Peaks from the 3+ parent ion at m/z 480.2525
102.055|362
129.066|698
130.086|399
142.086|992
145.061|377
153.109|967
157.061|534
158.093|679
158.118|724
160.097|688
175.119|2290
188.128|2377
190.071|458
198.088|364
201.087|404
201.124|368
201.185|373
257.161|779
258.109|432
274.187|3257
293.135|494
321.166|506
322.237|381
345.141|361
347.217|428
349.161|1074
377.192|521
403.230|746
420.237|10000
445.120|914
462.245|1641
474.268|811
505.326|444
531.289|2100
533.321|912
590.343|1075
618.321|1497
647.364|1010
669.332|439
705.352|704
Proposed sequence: (+304.21)-DLGGSSSGAEVR
Certainty: 99%
Could also be: none close
PTMs: an iTRAQ 8-plex tag on the N-terminus
Calculated monoisotopic mass: 1437.7366 Da
Precursor error: -0.7 ppm
Explained intensity: 66%
Cleavages seen: 11 of 11
Observed mass: 1437.736 Da
Order taken from the database: none
Ion assignments: 420.24 (b1) | 274.19 (y2) | 175.12 (y1) | 531.29 (y5) | 618.32 (y6) | 590.34 (b3) | 647.36 (b4) | 533.32 (b2) | 474.27 (y4) | 257.16 (y2-NH3) | 403.23 (y3) | 705.35 (y7) | 129.07 (int. GA) | 158.09 (y1-NH3) | 505.33 (a2) | 258.11 (int. GAE) | 201.09 (int. AE) | 145.06 (int. GS) | 102.06 (imm. E) | 345.14 (int. SGAE)

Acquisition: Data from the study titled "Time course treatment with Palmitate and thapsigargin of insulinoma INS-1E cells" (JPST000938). Sample source (organism): Rattus rattus. Conditions of this sample: material: INS-1E insulinoma cells; strain: INS-1E. Protein digestion was performed with trypsin. Instrument and fragmentation method: LTQ Orbitrap Velos, HCD.